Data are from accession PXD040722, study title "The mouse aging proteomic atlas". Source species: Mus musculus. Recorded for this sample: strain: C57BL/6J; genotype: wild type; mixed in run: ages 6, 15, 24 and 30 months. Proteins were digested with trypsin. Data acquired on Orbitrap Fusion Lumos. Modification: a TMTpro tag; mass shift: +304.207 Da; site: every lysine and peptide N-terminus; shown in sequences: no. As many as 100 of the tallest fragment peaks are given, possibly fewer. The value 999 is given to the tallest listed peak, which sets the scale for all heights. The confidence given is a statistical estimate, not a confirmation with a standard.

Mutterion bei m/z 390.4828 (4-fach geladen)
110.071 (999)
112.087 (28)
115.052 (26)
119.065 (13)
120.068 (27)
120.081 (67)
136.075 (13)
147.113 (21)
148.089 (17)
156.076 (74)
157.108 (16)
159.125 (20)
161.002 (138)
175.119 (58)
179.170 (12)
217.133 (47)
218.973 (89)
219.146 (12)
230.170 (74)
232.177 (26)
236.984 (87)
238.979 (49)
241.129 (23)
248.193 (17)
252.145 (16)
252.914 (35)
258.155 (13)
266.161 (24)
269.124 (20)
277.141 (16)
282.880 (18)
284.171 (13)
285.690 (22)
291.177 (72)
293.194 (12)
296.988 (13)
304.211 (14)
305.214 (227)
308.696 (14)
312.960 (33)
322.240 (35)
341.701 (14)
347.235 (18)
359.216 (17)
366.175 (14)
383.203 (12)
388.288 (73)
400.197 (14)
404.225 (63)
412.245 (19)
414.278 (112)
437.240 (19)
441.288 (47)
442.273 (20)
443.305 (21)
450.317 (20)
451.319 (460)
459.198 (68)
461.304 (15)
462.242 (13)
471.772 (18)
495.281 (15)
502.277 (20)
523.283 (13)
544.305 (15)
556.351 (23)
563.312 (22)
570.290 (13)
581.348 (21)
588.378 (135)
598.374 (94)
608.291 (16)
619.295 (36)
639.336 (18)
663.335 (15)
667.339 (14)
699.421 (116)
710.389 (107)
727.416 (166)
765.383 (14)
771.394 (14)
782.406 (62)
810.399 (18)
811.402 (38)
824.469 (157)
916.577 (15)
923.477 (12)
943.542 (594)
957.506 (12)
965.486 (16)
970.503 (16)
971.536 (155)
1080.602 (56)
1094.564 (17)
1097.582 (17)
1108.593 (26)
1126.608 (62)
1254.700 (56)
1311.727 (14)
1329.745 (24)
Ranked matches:
* HREPFHK	98%
Theoretical neutral mass: 1557.9025 Da | Error: -0.3 ppm | Intensity explained: 63% | Taxon: Mus musculus | Neutral mass: 1557.902 Da
What each peak is:
| m/z | ion |
|---|---|
| 110.071 | imm H |
| 943.542 | a5 |
| 451.319 | y1 |
| 305.214 | whole tag |
| 727.416 | b3 |
| 824.469 | b4 |
| 971.536 | b5 |
| 588.378 | y2 |
| 699.421 | a3 |
| 414.278 | a1 |
| 710.389 | b3-NH3 |
| 598.374 | b2 |
| 291.177 | b2-NH3++ |
| 120.081 | imm F |
| 404.225 | b4-NH3++ |
| 1080.602 | a6 |
| 112.087 | imm R-NH3 |
| 1108.593 | b6 |
| 581.348 | b2-NH3 |
| 442.273 | b1 |
| 383.203 | int(REP) |